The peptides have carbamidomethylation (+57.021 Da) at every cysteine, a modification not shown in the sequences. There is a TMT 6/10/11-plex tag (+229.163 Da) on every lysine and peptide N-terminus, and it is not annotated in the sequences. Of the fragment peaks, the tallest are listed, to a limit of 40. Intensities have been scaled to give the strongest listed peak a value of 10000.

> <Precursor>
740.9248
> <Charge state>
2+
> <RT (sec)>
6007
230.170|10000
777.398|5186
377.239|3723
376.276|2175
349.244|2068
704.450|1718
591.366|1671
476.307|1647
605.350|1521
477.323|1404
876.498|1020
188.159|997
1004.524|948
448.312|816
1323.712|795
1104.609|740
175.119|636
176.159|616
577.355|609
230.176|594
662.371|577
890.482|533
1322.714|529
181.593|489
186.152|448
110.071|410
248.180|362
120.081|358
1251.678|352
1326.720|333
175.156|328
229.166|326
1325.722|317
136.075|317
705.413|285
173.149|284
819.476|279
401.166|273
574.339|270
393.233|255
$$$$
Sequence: FVEGDINTK
Posterior probability: 0.99
PTMs: only the fixed ones; Error: +0.8 ppm; Explained intensity: 81%; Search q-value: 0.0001; Observed mass: 1479.835 Da
Ion assignments: {"230.170": "cleaved tag", "777.398": "b5", "377.239": "b1", "376.276": "y1", "349.244": "a1", "704.450": "y4", "591.366": "y3", "476.307": "b2", "605.350": "b3", "477.323": "y2", "876.498": "y6", "1004.524": "b7", "448.312": "a2", "1104.609": "y8", "577.355": "a3", "662.371": "b4", "890.482": "b6", "120.081": "imm(F)", "819.476": "y5", "401.166": "int(VEGD)", "574.339": "y3-NH3"}

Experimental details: Taxon: Sus scrofa domesticus. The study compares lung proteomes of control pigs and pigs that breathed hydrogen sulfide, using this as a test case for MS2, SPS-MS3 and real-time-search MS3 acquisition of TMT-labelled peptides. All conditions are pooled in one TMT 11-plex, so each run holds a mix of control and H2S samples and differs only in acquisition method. Conditions of this sample: material: lung tissue; tmt mix: control and hydrogen sulfide inhalation lung samples; fraction: fraction 4. Cleavage enzyme: trypsin. Instrument: Orbitrap Fusion Lumos, HCD.